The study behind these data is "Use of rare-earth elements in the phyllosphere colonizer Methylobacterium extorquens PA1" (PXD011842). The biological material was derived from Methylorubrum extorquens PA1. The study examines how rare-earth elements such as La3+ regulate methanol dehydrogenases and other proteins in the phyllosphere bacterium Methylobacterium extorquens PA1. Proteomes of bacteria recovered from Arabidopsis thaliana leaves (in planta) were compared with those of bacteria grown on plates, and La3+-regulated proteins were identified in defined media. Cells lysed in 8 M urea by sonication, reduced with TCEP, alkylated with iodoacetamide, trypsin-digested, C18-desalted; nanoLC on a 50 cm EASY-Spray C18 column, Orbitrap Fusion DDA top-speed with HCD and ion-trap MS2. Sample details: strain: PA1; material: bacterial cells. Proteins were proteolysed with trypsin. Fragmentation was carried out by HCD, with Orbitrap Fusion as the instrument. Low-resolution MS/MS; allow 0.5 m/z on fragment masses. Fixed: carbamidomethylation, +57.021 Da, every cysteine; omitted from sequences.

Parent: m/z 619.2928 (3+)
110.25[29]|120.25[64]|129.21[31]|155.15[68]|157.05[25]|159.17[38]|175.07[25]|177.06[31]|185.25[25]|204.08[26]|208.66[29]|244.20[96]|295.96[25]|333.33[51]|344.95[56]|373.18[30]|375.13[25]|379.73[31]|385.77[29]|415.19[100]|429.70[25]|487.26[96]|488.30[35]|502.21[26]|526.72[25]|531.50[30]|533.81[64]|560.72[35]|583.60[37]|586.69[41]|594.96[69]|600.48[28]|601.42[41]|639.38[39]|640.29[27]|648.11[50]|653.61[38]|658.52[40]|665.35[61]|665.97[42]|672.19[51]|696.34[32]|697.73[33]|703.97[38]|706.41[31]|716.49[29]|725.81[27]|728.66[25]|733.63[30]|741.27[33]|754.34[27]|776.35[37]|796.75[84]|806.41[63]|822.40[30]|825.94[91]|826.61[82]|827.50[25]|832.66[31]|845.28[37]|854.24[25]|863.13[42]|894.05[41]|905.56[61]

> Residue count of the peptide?
The peptide has 17 residues.

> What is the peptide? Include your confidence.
{"MNEWVHLETSDVPGGGK": 0.90}

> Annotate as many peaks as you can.
imm H: 110.25
imm W: 159.17
y2+: 204.08
b3+: 375.13
y5+: 415.19
b11++: 672.19
y8+: 716.49
y14++: 741.27
y16++: 863.13

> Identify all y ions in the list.
y2, y5, y8, y14 and y16.

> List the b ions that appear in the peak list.
b3 and b11.

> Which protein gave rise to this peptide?
Spermidine synthase (KEC54_15595, A0AAX3WAA2), residues 1 to 17; number of other genes with the same peptide: 1.

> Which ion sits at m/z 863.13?
The peak at m/z 863.13 is assigned to y16++, which represents the last 16 residues (NEWVHLETSDVPGGGK), charge 2+.